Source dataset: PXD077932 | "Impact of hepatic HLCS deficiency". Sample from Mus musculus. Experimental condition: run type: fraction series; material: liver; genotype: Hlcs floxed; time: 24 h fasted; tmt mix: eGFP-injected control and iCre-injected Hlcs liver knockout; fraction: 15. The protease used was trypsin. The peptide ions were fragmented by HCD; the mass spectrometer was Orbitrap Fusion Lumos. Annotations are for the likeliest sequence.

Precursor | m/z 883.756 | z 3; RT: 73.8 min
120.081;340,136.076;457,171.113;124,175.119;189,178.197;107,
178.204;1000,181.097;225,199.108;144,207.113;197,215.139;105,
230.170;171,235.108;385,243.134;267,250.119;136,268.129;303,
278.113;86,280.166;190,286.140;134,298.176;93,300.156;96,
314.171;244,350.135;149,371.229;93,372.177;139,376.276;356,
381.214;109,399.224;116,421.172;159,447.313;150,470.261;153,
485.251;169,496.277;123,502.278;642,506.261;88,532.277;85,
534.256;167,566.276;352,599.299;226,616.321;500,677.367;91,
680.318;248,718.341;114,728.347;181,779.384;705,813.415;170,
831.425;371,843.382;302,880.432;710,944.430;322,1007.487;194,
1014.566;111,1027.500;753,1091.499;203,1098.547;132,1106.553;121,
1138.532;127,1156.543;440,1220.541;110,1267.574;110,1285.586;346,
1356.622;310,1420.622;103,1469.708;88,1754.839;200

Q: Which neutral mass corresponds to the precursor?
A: From (m/z − 1.00728) × 3 we get 2648.246 Da.

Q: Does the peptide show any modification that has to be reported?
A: The answer is yes: oxidation on M22.

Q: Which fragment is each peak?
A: 120.081 is immonium F, 136.076 is immonium Y, 175.119 is y1, 207.113 is a2, 235.108 is b2, 268.129 is int(PST-H2O), 280.166 is int(PTV-H2O), 286.140 is int(PST), 298.176 is int(PTV), 300.156 is int(IGE), 314.171 is int(LAE), 399.224 is int(PSTL), 470.261 is int(PSTLA), 502.278 is y4-CH4SO, 506.261 is a5, 534.256 is b5, 566.276 is y4, 616.321 is y5-CH4SO, 680.318 is y5, 779.384 is y6-CH4SO, 813.415 is b8-H2O, 831.425 is b8, 843.382 is y6, 880.432 is y7-CH4SO, 944.430 is y7, 1027.500 is y8-CH4SO, 1091.499 is y8, 1098.547 is b11-H2O, 1156.543 is y9-CH4SO, 1220.541 is y9, 1285.586 is y10-CH4SO, 1356.622 is y11-CH4SO, 1420.622 is y11, 1469.708 is y12-CH4SO, 1754.839 is y15-CH4SO

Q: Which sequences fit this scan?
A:
1) YAIGEPTVPSTLAEEFTYNPFM[+15.9949]R [highly likely]

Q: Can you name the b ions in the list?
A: b2, b5 and b8.